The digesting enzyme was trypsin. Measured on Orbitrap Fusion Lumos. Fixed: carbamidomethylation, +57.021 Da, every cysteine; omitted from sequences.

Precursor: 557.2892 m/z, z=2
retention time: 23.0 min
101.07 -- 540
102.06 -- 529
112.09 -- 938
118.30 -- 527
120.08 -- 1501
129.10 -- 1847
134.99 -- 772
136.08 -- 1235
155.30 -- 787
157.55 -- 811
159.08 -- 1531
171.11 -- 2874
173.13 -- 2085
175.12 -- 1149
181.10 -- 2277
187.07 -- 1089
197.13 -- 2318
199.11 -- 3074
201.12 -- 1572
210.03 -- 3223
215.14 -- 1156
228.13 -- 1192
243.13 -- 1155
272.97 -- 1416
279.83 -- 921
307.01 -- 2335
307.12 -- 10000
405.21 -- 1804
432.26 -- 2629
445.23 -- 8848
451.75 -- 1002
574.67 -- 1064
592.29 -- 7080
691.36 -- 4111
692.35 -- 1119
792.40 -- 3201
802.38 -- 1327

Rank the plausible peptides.
(-17.03)-QIPTVCGSLR (firm, 99%)

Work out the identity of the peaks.
101.07 -> imm Q, 112.09 -> imm R-NH3, 175.12 -> y(1), 197.13 -> a(2), 405.21 -> b(4)-H2O, 432.26 -> y(4), 445.23 -> y(8)++, 592.29 -> y(5), 691.36 -> y(6), 792.40 -> y(7)

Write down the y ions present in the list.
y1, y4, y5, y6, y7 and y8.

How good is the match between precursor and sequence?
The m/z calculates to 557.2897, so the error is -0.9 ppm.

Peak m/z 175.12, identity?
Ion: y(1). m/z: 175.12. Corresponds to the last residue (R), charge 1+.

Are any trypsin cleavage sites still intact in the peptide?
No.